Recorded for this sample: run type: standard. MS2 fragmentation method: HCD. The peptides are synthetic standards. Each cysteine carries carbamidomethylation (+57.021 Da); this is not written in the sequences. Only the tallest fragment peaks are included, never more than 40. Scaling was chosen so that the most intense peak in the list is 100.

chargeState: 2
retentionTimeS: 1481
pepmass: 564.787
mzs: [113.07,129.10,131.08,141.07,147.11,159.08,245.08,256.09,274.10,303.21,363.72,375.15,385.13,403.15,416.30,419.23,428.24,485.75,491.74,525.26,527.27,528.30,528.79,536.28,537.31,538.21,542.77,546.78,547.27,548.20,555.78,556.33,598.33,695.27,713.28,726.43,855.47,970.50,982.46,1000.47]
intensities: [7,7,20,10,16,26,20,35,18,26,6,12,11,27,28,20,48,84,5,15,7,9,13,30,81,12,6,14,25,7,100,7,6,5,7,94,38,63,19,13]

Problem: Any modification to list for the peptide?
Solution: None.

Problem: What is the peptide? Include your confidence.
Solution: GTDEYFIRK
Match confidence: 0.99

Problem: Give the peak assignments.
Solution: y1 +K (147.11), y2 +R (303.21), y3 +I (416.30), y5 +YF (726.43), y5^2 (363.72), y6 +E (855.47), y6^2 (428.24), y7 +D (970.50), y7^2 (485.75), y8^2 +T (536.28), b2 +GT (159.08), b3 +D (274.10), b4 +E (403.15), b6 +YF (713.28), b8 +IR (982.46), b8^2 (491.74), y1-H2O (129.10), y6-H2O^2 (419.23), y8-H2O^2 (527.27), b2-H2O (141.07), b3-H2O (256.09), b4-H2O (385.13), b5-H2O (548.20), b6-H2O (695.27), a2 (131.08), a4 (375.15), p-H2O^2 (555.78), int DE (245.08)

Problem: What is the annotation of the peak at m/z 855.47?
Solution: Peak at m/z 855.47, assigned y6: the last 6 residues (EYFIRK), charge 1+.